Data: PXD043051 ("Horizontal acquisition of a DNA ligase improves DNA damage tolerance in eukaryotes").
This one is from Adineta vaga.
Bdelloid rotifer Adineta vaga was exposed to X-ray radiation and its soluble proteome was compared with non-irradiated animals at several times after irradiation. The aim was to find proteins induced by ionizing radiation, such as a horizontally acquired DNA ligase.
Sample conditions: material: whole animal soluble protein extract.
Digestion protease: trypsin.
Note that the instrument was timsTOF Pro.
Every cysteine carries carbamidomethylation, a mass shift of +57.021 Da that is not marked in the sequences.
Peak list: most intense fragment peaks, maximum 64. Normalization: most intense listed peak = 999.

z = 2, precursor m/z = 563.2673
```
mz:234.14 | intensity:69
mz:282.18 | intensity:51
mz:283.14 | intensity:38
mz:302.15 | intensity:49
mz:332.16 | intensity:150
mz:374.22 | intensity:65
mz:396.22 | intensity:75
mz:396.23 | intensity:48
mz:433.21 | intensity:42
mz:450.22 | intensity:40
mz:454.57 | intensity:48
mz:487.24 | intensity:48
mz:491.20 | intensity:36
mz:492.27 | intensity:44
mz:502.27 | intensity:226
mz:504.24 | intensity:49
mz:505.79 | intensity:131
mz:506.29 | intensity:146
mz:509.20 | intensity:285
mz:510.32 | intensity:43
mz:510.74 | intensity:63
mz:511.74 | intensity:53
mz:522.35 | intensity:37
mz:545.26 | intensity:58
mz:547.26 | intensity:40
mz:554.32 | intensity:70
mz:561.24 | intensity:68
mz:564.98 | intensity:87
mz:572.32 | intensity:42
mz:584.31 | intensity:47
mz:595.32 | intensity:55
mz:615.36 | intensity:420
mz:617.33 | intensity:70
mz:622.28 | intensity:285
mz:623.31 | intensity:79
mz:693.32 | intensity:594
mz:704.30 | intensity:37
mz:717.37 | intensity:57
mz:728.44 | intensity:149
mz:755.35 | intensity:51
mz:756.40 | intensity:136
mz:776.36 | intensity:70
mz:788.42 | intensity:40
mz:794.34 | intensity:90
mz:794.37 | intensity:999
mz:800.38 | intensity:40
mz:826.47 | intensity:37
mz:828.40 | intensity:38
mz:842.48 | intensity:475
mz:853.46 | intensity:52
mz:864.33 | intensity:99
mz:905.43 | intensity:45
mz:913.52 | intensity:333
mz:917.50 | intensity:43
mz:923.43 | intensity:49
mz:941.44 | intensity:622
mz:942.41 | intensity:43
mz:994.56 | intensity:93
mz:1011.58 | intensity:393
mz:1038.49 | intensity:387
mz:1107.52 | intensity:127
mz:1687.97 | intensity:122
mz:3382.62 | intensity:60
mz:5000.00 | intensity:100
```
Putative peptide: SPFTALCDSK, 0.99
Modified residues: only the fixed ones
Molecular formula: C48H76N12O17S
Precursor error: +2.5 ppm
Observed mass: 1124.520 Da
Order not shown by the fragments: C7-D8, S9-K10
Identified fragments:
y2: 234.14
b3: 332.16
b4: 433.21
b5: 504.24
y4: 509.20
y9-H2O(2+): 510.74
b6: 617.33
y5: 622.28
y6: 693.32
y7-H2O: 776.36
y7: 794.37
y8-H2O: 923.43
y8: 941.44
y9: 1038.49